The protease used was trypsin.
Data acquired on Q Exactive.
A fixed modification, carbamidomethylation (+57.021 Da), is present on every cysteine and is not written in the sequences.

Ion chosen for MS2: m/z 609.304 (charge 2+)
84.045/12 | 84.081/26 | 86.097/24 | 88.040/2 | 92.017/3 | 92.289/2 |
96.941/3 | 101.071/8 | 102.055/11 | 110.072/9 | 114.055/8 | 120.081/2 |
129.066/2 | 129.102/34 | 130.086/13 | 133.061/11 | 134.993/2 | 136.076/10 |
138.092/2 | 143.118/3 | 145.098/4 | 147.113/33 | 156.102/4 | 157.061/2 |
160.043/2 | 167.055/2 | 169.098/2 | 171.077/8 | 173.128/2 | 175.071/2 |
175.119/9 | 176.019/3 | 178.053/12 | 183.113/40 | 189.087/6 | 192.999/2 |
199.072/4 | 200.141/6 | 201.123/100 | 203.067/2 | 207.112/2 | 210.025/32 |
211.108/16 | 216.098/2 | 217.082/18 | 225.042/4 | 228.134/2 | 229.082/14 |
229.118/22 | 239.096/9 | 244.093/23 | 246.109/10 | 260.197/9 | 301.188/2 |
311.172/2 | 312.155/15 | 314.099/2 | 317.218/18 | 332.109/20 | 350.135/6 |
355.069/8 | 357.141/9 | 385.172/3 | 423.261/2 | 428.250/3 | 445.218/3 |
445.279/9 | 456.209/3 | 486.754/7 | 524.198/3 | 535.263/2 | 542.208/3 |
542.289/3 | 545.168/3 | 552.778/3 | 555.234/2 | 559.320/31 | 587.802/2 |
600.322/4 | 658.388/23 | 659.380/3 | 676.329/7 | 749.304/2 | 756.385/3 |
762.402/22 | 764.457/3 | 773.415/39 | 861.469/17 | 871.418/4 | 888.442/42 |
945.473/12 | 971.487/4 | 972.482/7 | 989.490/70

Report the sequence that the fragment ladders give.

The precursor is at m/z 609.304, its charge is 2+, and its neutral mass is 1216.593 Da.

Starting from water plus a proton (19.018), the y series reads from the C-terminus:
y1 147.113: +128.095 = K
y2 260.197: +113.084 = L/I
y3 317.218: +57.021 = G
y4 445.279: +128.061 = Q
y5 559.320: +114.041 = N
y6 658.388: +99.068 = V
y7 773.415: +115.027 = D
y8 888.442: +115.027 = D
y9 989.490: +101.048 = T
Step from the final y ion to the whole peptide (MH+): 228.11 = possibly D + L/I, or E + V, or M + P (order not shown)

What the steps support is [gap 228.11]TDDVNQGLK; they leave the rest open. Each L may be isoleucine.

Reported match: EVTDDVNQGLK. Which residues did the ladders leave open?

EV weighs 228.111, for the gap of 228.11.
Total: 1216.594 Da calculated, 1216.593 Da from the precursor.

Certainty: secure, 99%
Ion assignments:
- imm(E-H2O), 84.045
- imm(K-NH3), 84.081
- imm(L/I), 86.097
- imm(D), 88.040
- imm(Q), 101.071
- a1, 102.055
- y1-H2O, 129.102
- y1-NH3, 130.086
- y1, 147.113
- internal TD-CO, 189.087
- internal TD-H2O, 199.072
- a2, 201.123
- b2-H2O, 211.108
- internal TD, 217.082
- b2, 229.118
- y2, 260.197
- b3-H2O, 312.155
- internal TDD-H2O, 314.099
- y3, 317.218
- internal TDD, 332.109
- y4-NH3, 428.250
- y4, 445.279
- b5-H2O, 542.208
- y5-NH3, 542.289
- y5, 559.320
- y6, 658.388
- y7-NH3, 756.385
- y7, 773.415
- y8-NH3, 871.418
- y8, 888.442
- y9-H2O, 971.487
- y9, 989.490